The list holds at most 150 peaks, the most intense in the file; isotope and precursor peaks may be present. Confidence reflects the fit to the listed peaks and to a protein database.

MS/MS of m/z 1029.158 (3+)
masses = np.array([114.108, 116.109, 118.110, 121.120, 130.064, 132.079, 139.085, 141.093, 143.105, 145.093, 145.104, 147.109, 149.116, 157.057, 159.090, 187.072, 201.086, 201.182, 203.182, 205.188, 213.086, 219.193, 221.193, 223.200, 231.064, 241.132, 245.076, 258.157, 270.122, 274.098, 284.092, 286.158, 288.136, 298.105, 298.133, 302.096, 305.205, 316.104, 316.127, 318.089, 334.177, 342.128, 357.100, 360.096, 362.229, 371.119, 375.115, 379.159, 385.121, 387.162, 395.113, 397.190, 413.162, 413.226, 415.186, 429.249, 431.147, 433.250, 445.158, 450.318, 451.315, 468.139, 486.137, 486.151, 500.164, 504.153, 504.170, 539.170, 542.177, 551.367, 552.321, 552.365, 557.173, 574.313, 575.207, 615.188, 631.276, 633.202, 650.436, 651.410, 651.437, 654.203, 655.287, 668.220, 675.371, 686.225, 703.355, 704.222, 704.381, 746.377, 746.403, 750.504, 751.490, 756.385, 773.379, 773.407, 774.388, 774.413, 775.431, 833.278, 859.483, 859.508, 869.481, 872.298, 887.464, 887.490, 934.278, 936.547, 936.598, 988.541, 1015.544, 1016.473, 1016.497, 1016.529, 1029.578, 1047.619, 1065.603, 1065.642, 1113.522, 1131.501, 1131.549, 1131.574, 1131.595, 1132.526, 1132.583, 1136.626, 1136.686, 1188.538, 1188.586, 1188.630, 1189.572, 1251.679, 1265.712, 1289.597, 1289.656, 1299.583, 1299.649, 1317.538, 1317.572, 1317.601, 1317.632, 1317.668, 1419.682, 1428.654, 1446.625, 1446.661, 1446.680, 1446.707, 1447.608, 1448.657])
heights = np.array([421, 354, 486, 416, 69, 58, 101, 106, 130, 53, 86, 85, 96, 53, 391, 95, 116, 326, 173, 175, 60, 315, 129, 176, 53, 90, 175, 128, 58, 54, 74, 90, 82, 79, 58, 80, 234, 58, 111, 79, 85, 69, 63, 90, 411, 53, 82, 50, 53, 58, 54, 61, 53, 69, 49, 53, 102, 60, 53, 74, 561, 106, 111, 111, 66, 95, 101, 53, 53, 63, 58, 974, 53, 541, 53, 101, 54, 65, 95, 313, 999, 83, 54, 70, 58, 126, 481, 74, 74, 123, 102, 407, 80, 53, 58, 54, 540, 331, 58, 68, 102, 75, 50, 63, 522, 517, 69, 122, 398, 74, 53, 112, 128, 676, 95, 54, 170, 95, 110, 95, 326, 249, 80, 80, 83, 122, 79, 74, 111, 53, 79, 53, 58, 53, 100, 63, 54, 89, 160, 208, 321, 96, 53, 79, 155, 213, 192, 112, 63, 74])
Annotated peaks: y1 = 451.315, y2 = 552.365, y3 = 651.437, y4 = 750.504, y5 = 936.598, y6 = 1065.642, y7 = 1136.686, y8 = 1265.712, b1 = 362.229, b3 = 574.313, b4 = 703.355, b5 = 774.388, b6 = 887.490, b7 = 1016.529, b8 = 1131.549, b9 = 1188.586, b10 = 1317.601, b11 = 1446.661, y6-18 = 1047.619, b5-18 = 756.385, b6-18 = 869.481, b8-18 = 1113.522, b10-18 = 1299.583, b11-18 = 1428.654, a5 = 746.403, a6 = 859.483, internal GE = 187.072, internal EA = 201.086, internal PD = 213.086, internal DE = 245.076, internal WV = 286.158, internal EW-28 = 288.136, internal EDG = 302.096, internal EW = 316.127, internal PDE = 342.128, internal GSDD = 375.115, internal LEDG = 415.186, internal DEAE = 445.158, W immonium = 159.090, tag reporter = 114.108, tag reporter = 116.109, tag reporter = 118.110, tag reporter = 121.120
Matches:
1) (itraq8)-GPDEALEDGEEGSDDEAEWVVTK(itraq8), 0.99
PTMs: an iTRAQ 8-plex tag on the N-terminus and an iTRAQ 8-plex tag on K23
Intensity explained: 51%
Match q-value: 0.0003
From protein: EH domain containing 2 (EHD2, A0ABI8ACV1)
Protein positions: 426-448
Residues whose order the peaks leave open: P2-D3, G12-D15

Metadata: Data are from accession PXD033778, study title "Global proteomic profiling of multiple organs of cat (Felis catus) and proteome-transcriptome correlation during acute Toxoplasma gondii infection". Sample species: Felis catus. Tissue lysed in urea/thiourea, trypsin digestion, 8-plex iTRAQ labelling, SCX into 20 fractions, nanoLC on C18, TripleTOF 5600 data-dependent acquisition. Sample details: time: 7 days post-infection. Digestion was done with trypsin. The measurements were made on TripleTOF 5600.